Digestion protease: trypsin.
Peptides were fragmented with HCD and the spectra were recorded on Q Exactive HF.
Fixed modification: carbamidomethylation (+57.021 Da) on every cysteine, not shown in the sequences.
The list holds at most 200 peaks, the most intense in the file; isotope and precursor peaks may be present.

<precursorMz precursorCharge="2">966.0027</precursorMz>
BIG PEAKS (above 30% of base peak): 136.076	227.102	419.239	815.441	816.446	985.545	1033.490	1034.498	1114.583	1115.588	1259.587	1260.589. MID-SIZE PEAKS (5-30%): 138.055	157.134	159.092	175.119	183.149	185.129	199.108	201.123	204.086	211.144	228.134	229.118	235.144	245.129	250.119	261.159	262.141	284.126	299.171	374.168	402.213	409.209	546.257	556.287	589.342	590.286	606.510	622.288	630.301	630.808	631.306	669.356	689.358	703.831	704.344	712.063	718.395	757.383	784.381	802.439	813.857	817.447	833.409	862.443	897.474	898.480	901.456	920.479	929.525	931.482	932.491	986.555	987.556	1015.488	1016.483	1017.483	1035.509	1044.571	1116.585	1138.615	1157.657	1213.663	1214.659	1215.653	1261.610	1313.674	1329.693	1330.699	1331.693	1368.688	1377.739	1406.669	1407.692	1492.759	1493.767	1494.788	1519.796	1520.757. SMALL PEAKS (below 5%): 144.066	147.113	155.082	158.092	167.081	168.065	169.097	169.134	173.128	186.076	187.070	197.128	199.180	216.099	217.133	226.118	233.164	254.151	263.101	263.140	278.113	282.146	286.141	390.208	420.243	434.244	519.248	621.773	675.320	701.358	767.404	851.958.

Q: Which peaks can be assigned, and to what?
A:
136.076,immonium Y
158.092,y1-NH3
175.119,y1
201.123,a2
229.118,b2
390.208,y3
519.248,y4
590.286,y5
689.358,y6
802.439,y7
851.958,y15++
931.482,y8
932.491,y8 iso1
1044.571,y9
1157.657,y10
1329.693,y12
1330.699,y12 iso1
1331.693,y12 iso2
1492.759,y13
1493.767,y13 iso1

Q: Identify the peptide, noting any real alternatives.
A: EVPLYGDLLELVAETNR (good, 90%)

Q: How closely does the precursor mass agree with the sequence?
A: Error in ppm: -7.2 (calculated m/z 966.0097).

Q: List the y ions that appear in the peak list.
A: y1, y3, y4, y5, y6, y7, y8, y9, y10, y12, y13 and y15.

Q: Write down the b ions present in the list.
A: b2.